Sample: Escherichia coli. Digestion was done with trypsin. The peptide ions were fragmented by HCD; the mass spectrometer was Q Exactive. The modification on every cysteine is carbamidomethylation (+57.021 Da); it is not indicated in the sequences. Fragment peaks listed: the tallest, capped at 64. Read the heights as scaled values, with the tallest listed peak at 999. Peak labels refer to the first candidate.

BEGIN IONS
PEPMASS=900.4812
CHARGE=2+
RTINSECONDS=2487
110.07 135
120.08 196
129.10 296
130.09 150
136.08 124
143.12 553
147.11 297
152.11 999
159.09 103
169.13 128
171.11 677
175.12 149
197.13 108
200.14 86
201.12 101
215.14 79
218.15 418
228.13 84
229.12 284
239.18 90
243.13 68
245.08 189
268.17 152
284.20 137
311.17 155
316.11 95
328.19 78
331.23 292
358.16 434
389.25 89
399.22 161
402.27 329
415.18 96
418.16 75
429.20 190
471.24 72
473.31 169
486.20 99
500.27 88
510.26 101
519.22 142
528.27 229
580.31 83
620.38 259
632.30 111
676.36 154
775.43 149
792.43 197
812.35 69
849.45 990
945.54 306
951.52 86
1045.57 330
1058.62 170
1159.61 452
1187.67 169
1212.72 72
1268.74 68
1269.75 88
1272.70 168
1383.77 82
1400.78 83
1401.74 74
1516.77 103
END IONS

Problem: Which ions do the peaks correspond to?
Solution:
849.45,y9
171.11,b2
143.12,a2
1159.61,y11
358.16,internal LDE
218.15,y2
1045.57,y10
402.27,y4
147.11,y1
129.10,y1-H2O
331.23,y3
229.12,internal LD
620.38,y6
528.27,b5
792.43,y8
120.08,imm(F)
245.08,internal DE
473.31,y5
1272.70,y12
399.22,b4
311.17,internal NK[Crotonyl]
130.09,y1-NH3
284.20,b3
1516.77,y14
201.12,y2-NH3
510.26,b5-H2O
500.27,a5
951.52,b8
200.14,y2-H2O
228.13,internal LN
580.31,y11++
215.14,internal EL-CO
328.19,internal VLD
1401.74,y13
471.24,internal LDEL
243.13,internal EL

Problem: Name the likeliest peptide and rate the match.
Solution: AVLDELNK[Crotonyl]GGDFAALAK
Confidence: confident

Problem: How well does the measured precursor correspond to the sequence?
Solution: The deviation from the calculated m/z of 900.4805 is +0.7 ppm.

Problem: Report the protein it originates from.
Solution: Periplasmic chaperone PpiD (ppiD, P0ADY1), residues 284 to 300.

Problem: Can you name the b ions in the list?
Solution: b2, b3, b4, b5 and b8.